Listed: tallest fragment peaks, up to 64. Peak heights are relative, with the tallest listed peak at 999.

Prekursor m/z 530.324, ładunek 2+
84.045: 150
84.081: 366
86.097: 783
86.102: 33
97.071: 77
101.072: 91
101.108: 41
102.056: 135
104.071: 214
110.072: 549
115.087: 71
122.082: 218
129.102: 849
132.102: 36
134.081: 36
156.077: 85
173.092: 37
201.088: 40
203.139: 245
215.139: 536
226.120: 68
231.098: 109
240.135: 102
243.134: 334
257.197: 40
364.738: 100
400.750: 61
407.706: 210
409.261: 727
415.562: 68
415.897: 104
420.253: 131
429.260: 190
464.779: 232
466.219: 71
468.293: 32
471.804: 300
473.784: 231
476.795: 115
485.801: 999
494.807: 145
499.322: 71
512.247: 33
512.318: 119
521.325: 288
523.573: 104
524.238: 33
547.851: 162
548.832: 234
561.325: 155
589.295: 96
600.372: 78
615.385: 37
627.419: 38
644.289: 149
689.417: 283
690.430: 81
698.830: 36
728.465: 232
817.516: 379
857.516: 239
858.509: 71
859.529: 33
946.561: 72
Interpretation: LEKKKTELA, probability 99%
PTMs: none
Chemical formula: C47H86N12O15
Theoretical neutral mass: 1058.6336 Da
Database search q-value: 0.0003
Source protein: IST1 homolog (IST1, P53990)
Position in protein: 25-33
Organism: Homo sapiens
Measured neutral mass: 1058.633 Da
Explained peaks:
84.045 → immonium E-H2O
84.081 → immonium K-NH3
86.097 → immonium L/I
101.108 → immonium K
102.056 → immonium E
203.139 → y2+
215.139 → a2+
231.098 → TE internal
243.134 → b2+
257.197 → KK internal
364.738 → b6++
400.750 → y7-NH3++
409.261 → y7++
420.253 → b7-H2O++
429.260 → b7++
464.779 → y8-H2O++
473.784 → y8++
476.795 → b8-H2O++
485.801 → b8++
499.322 → b4+
521.325 → prec-H2O++
561.325 → y5+
627.419 → b5+
689.417 → y6+
728.465 → b6+
817.516 → y7+
857.516 → b7+
946.561 → y8+

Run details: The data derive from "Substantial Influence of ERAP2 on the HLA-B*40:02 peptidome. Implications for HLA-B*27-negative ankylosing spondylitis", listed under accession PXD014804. The sample originates from Homo sapiens. Sample details: strain: HMy2.C1R transfected with HLA-B*40:02; material: B lymphoblastoid cells; extract: HLA class I-bound peptides (W6/32 immunoaffinity, acid elution). Which protease was used? None; the peptides were measured undigested. Which instrument and fragmentation? Q Exactive and HCD.